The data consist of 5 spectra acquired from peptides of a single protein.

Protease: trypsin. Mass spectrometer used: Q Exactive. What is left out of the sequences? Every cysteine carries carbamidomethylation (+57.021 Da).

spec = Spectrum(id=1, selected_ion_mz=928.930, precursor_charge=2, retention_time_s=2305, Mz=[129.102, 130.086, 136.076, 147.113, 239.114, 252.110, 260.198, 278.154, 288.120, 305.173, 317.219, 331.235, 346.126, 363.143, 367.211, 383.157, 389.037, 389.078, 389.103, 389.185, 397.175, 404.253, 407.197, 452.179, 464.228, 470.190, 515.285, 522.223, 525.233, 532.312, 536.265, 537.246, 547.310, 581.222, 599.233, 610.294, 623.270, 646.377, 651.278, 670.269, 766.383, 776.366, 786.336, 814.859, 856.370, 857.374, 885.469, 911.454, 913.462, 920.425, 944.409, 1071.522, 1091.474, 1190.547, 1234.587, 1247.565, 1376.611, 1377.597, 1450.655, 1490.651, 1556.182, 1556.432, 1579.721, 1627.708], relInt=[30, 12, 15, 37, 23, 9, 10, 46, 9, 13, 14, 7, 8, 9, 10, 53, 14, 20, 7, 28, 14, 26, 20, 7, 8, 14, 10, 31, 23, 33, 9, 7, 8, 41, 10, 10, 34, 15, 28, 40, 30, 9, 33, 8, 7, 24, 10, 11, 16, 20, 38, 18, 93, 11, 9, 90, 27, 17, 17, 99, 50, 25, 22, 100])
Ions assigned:
  147.113 y1 +K
  278.154 y2 +M
  407.197 y3 +E
  522.223 y4 +D
  623.270 y5 +T
  786.336 y6 +Y
  857.374 y7 +A
  944.409 y8 +S
  1091.474 y9 +F
  1190.547 y10 +V
  1247.565 y11 +G
  1376.611 y12 +E
  1490.651 y13 +N
  1627.708 y14 +H
  367.211 b3 +KTH
  610.294 b5 +NE
  766.383 b7 +GV
  913.462 b8 +F
  1071.522 b10 +SA
  536.265 b10++
  1234.587 b11 +Y
  1450.655 b13 +TD
  1579.721 b14 +E
  129.102 y1-H2O
  130.086 y1-NH3
  389.185 y3-H2O
  856.370 y15-NH3++
  464.228 b4-NH3
  920.425 precursor-NH3++
  239.114 int TH
  252.110 int HN
  346.126 int TDE
  136.076 immonium Y
Rank 1: KTHNEGVFSAYTDEMK
Conf.: near certain

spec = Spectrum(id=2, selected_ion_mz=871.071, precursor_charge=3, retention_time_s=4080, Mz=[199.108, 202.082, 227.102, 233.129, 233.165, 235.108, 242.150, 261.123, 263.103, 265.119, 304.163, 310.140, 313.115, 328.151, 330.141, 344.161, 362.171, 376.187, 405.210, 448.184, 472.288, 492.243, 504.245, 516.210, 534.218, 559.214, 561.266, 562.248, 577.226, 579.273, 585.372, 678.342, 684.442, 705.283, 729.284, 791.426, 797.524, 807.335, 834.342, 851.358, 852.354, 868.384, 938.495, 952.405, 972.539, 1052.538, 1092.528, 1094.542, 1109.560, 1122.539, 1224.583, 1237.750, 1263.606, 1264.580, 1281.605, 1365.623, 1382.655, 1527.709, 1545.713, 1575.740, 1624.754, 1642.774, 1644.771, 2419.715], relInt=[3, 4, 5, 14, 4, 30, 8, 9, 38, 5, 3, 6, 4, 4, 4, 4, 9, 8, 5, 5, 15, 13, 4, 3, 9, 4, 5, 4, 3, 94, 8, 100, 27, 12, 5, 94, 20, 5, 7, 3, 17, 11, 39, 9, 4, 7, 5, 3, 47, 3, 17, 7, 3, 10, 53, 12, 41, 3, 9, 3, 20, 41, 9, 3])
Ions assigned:
  304.163 y2 +ER
  405.210 y3 +T
  492.243 y4 +S
  579.273 y5 +S
  678.342 y6 +V
  791.426 y7 +L
  938.495 y8 +F
  1052.538 y9 +N
  1109.560 y10 +G
  1224.583 y11 +D
  1281.605 y12 +G
  1382.655 y13 +T
  1545.713 y14 +Y
  1642.774 y15 +P
  263.103 b2 +DF
  376.187 b3 +I
  504.245 b4 +Q
  868.384 b7 +SNY
  561.266 y5-H2O
  562.248 y5-NH3
  1092.528 y10-NH3
  1263.606 y12-H2O
  1264.580 y12-NH3
  1365.623 y13-NH3
  1527.709 y14-H2O
  1624.754 y15-H2O
  851.358 b7-NH3
  952.405 b8-NH3
  235.108 a2
  199.108 int TP
  202.082 int SN
  233.129 int PY-CO
  242.150 int IQ
  261.123 int PY
  265.119 int YT
  330.141 int QSN
  344.161 int YTP-H2O
  362.171 int YTP
  534.218 int PYTGD
Rank 1: DFIQSNYTPYTGDGNFLVSSTER
Conf.: near certain

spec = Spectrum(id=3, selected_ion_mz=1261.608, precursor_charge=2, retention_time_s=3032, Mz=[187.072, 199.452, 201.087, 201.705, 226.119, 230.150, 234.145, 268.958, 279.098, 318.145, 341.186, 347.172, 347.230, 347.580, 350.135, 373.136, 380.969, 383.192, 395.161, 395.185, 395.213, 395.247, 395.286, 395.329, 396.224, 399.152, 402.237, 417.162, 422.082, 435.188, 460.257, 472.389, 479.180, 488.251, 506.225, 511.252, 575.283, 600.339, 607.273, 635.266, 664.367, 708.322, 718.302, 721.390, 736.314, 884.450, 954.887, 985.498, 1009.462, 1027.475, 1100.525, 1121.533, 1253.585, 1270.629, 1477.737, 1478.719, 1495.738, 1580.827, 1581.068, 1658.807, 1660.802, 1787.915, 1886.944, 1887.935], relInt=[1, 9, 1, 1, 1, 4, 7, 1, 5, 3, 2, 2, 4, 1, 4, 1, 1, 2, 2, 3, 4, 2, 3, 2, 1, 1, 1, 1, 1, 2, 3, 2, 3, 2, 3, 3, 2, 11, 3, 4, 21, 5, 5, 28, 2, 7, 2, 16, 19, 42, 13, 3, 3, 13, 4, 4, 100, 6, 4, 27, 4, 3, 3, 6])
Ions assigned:
  234.145 y2 +SK
  347.230 y3 +I
  664.367 y6 +PGY
  721.390 y7 +G
  884.450 y8 +Y
  985.498 y9 +T
  1100.525 y10 +D
  1270.629 y12 +GI
  1495.738 y14 +PQ
  1658.807 y15 +Y
  1887.935 y17 +TK
  435.188 b4
  506.225 b5 +A
  635.266 b6 +E
  736.314 b7 +T
  1027.475 b9 +KY
  1477.737 y14-H2O
  1478.719 y14-NH3
  718.302 b7-H2O
  1009.462 b9-H2O
  607.273 a6
  708.322 a7
  187.072 int DA
  201.087 int AE
  226.119 int PQ
  230.150 int TK
  279.098 int YD
  318.145 int YGP
  350.135 int YDA
  396.224 int PQGI
  417.162 int DAET
  479.180 int YDAE
  511.252 int PQGID
Rank 1: GVYDAETKYPQGIDTYGPGYISK
Conf.: near certain

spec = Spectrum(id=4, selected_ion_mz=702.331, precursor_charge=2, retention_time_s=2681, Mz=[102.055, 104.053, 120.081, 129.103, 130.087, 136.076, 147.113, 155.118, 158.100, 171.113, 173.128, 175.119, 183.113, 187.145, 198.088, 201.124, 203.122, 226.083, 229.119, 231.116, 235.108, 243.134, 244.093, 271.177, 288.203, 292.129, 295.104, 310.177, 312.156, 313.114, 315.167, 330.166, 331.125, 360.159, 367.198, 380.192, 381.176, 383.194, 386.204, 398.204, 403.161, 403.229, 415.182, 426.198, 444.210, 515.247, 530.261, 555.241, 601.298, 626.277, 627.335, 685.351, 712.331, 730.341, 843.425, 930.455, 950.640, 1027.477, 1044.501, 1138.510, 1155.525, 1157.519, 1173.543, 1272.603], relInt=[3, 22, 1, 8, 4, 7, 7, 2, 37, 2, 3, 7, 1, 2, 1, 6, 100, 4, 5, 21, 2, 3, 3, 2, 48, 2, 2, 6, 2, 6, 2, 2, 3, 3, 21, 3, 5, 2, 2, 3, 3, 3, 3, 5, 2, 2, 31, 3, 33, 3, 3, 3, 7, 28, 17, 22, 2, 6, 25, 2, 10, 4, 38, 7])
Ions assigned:
  147.113 y1 +K
  310.177 y2 +Y
  367.198 y3 +G
  530.261 y4 +Y
  601.298 y5 +A
  730.341 y6 +E
  843.425 y7 +L
  930.455 y8 +S
  1044.501 y9 +N
  1173.543 y10 +E
  1272.603 y11 +V
  231.116 b2 +MV
  360.159 b3 +E
  129.103 y1-H2O
  130.087 y1-NH3
  712.331 y6-H2O
  1027.477 y9-NH3
  1155.525 y10-H2O
  203.122 a2
  173.128 int SL-CO
  183.113 int SL-H2O
  201.124 int SL
  226.083 int EN-H2O
  229.119 int VE
  235.108 int AY
  243.134 int LE
  244.093 int EN
  292.129 int AYG
  312.156 int SLE-H2O
  313.114 int ENS-H2O
  315.167 int NSL
  330.166 int SLE
  331.125 int ENS
  444.210 int ENSL
  102.055 immonium E
  104.053 immonium M
  136.076 immonium Y
Rank 1: MVENSLEAYGYK
Conf.: near certain

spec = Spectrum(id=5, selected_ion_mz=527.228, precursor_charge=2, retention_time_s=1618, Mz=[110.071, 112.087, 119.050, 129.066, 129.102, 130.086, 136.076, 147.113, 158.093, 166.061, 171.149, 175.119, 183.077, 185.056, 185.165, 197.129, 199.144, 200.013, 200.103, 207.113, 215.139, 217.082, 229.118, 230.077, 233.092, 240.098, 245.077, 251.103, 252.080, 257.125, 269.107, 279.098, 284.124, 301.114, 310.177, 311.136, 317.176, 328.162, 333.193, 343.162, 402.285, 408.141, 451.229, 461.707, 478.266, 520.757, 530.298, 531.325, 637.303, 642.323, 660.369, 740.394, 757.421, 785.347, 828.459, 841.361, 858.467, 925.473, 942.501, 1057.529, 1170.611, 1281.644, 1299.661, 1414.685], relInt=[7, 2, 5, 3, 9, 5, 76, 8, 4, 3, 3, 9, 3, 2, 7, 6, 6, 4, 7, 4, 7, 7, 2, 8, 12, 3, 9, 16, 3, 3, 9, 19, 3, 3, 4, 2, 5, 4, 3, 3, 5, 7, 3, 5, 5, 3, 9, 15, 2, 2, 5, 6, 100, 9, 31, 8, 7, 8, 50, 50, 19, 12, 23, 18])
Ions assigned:
  147.113 y1 +K
  333.193 y2 +W
  785.347 y6
  461.707 y7++ +H
  269.107 b2 +MH
  129.102 y1-H2O
  130.086 y1-NH3
  110.071 immonium H
  136.076 immonium Y
Rank 1: MHSSDYWK
Conf.: near certain

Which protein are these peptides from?
Formate acetyltransferase (pflB, A0AAE6IX37, Treponema phagedenis).

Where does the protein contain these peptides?
MHSSDYWK (2-9), DFIQSNYTPYTGDGNFLVSSTER (24-46), GVYDAETKYPQGIDTYGPGYISK (65-87), MVENSLEAYGYK (113-124), KTHNEGVFSAYTDEMK (138-153).

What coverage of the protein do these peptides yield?
They cover 11% of the protein, 82 of its 746 residues.